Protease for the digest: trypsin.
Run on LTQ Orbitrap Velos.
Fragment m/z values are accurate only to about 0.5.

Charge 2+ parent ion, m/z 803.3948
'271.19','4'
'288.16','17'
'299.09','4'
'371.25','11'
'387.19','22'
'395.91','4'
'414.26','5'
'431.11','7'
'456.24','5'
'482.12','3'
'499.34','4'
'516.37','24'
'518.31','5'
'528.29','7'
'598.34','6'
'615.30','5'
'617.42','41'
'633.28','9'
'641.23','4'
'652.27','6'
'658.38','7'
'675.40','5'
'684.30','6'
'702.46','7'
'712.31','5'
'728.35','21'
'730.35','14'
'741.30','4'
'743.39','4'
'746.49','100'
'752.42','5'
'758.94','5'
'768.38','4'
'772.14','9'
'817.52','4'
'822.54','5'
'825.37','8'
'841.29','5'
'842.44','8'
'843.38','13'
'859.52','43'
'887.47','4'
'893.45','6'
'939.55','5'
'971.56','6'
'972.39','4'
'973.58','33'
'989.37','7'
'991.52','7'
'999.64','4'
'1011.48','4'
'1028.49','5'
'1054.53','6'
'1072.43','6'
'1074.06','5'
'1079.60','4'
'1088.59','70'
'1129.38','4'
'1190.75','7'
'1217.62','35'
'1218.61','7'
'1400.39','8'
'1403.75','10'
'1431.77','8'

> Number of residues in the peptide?
13 residues long.

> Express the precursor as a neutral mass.
Applying (m/z − 1.00728) × 2 yields 1604.775 Da.

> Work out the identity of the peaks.
y2	288.16
y3	387.19
y4	516.37
y5	617.42
y6	746.49
y7	859.52
y8	973.58
y9	1088.59
y10	1217.62
y11	1403.75
y11++	702.46
b4	518.31
b5	633.28
b8	989.37
b12	1431.77
y2-NH3	271.19
y4-NH3	499.34
y6-H2O	728.35
b3-H2O	371.25
b5-H2O	615.30
b6-NH3	730.35
b7-H2O	842.44
b7-NH3	843.38
b8-H2O	971.56
b9-H2O	1072.43
y10 isotope	1218.61

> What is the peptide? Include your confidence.
TTWEDNIETEVLR (99%)

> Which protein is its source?
ATP synthase delta (OSCP) subunit family protein (CGC20_18705, A0A3Q8IS23), residues 228 to 240; it is shared, with other genes numbering 1.